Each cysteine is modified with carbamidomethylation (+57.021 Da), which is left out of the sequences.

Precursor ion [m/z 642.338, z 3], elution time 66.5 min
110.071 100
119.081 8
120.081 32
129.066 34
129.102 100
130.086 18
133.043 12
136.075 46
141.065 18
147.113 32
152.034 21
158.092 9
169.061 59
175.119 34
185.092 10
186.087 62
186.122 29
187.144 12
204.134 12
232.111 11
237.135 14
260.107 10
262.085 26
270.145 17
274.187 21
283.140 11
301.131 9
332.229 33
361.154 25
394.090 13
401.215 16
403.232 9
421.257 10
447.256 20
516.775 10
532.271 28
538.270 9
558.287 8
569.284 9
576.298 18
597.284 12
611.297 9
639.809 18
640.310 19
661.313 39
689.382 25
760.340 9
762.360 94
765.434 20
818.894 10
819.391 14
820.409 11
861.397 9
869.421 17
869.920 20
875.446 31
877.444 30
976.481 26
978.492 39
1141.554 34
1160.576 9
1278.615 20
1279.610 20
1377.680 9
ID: LGIHKTDPSTLTEEEVR
Probability correct: 99%
Modifications: none
Calculated monoisotopic mass: 1923.9902 Da
Bonds covered: 9 of 16
Observed mass: 1923.992 Da
Order not shown by the fragments: L1-H4, K5-D7, P8-T10
Fragment matches: 110.071 = H immonium; 762.360 = y6; 661.313 = y5; 175.119 = y1; 875.446 = y7; 532.271 = y4; 274.187 = y2; 421.257 = b4; 516.775 = b10-H2O++; 1160.576 = y10; 158.092 = y1-NH3; 403.232 = y3
Likely co-fragmented peptide: GQTCVVHYTGMLEDGKK, 3+, precursor 641.64. Ions: 147.113 = y1; 186.087 = b2; 332.229 = y3; 447.256 = y4; 576.298 = y5; 689.382 = y6; 877.444 = y8; 978.492 = y9; 1141.554 = y10; 1278.615 = y11; 1377.680 = y12

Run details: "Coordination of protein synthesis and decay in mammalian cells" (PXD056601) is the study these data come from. In terms of species, the sample is from Mus musculus. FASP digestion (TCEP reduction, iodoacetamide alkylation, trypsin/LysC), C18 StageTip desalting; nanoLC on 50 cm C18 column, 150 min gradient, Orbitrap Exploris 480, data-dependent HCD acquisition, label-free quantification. The enzyme used for digestion was trypsin. The instrument in this experiment was Orbitrap Exploris 480; ions were fragmented by HCD.